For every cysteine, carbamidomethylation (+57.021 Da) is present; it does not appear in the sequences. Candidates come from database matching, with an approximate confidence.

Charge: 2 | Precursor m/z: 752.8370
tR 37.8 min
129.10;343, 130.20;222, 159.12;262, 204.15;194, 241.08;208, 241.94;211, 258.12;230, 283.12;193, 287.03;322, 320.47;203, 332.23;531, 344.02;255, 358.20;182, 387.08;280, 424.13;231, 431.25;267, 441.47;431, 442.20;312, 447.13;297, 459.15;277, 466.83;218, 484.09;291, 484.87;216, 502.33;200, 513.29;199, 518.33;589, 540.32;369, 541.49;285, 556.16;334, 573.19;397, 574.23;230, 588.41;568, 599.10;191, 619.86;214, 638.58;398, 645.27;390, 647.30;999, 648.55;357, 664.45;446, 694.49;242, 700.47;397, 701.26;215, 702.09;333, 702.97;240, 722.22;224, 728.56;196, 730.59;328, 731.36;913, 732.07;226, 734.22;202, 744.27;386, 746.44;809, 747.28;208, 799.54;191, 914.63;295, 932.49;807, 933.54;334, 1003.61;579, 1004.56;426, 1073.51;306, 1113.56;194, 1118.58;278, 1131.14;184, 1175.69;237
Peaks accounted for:
y(1)-H2O: 129.10
immonium W: 159.12
y(2)-NH3: 258.12
y(3): 332.23
b(4): 387.08
y(4): 447.13
y(8)++: 466.83
b(5)-H2O: 484.09
y(9)++ or b(5): 502.33
y(5): 518.33
b(6)-NH3: 556.16
b(6): 573.19
y(11)++: 588.41
y(12)++: 645.27
y(6): 647.30
y(7): 746.44
y(7) iso1: 747.28
y(8): 932.49
y(8) iso1: 933.54
y(9): 1003.61
y(9) iso1: 1004.56
y(10): 1118.58
y(11): 1175.69
Top candidate: (+43.01)-GDNGDAWVEADGKK [favoured]
Precursor neutral mass: 1503.659 Da

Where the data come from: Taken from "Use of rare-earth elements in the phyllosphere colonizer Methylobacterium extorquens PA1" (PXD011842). Source organism: Methylorubrum extorquens PA1. Experimental condition: strain: PA1; material: bacterial cells. Protein digestion was performed with trypsin. The instrument in this experiment was Orbitrap Fusion; ions were fragmented by HCD. Fragments were measured at unit resolution, so match them within 0.5 m/z.